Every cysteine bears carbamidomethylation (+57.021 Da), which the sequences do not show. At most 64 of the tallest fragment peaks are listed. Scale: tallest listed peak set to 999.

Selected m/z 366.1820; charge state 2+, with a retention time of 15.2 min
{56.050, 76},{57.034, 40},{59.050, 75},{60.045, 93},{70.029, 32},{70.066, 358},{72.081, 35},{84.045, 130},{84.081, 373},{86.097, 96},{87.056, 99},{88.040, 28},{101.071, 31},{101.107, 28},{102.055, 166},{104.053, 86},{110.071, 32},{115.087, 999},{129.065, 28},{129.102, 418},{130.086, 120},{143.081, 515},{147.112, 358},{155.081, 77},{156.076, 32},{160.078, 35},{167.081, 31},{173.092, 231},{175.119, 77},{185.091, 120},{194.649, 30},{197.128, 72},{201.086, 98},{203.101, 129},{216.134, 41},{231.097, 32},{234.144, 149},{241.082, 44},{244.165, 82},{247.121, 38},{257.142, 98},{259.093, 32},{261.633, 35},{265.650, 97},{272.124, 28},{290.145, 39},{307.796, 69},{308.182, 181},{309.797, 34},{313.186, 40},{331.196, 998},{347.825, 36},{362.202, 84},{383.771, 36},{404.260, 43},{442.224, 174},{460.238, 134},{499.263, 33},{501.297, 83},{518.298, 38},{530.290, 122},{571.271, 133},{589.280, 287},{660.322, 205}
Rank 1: AAEEPSK (prob. 99%)
Mods: none; Molecular formula: C30H50N8O13; Theoretical neutral mass: 730.3497 Da; Error: -0.4 ppm; Matched intensity: 74%; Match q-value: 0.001; From protein: Myristoylated alanine-rich C-kinase substrate (MARCKS, A0A1D5Q102); Location: 256-262; Taxon: Macaca mulatta; Neutral mass: 730.349 Da; Stretches of unproven order: none
Fragment ions: y1 147.112 | y2 234.144 | y3 331.196 | y4 460.238 | y5 589.280 | y6 660.322 | b2 143.081 | b3 272.124 | y1-H2O 129.102 | y1-NH3 130.086 | y2-H2O 216.134 | y3-H2O 313.186 | y4-H2O 442.224 | y5-H2O 571.271 | a2 115.087 | int. PS-H2O 167.081 | int. AE-CO 173.092 | int. PS 185.091 | int. AE 201.086 | int. EE-CO 231.097 | int. EE-H2O 241.082 | int. EE 259.093 | imm. S 60.045 | imm. P 70.066 | imm. E-H2O 84.045 | imm. K-NH3 84.081 | imm. K 101.107 | imm. E 102.055

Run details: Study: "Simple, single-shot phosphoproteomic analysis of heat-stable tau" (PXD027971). Organisms in this study: Macaca mulatta and Rattus norvegicus. Heat-stable (boiled, high salt, beta-mercaptoethanol) brain lysate; DTT or TCEP reduction, iodoacetamide alkylation, trypsin digestion, C18 desalting; total or TiO2-enriched phosphopeptides; nanoAcquity C18 140 min gradient, Q Exactive Plus, top-20 DDA HCD. Peptides were produced with trypsin as the protease.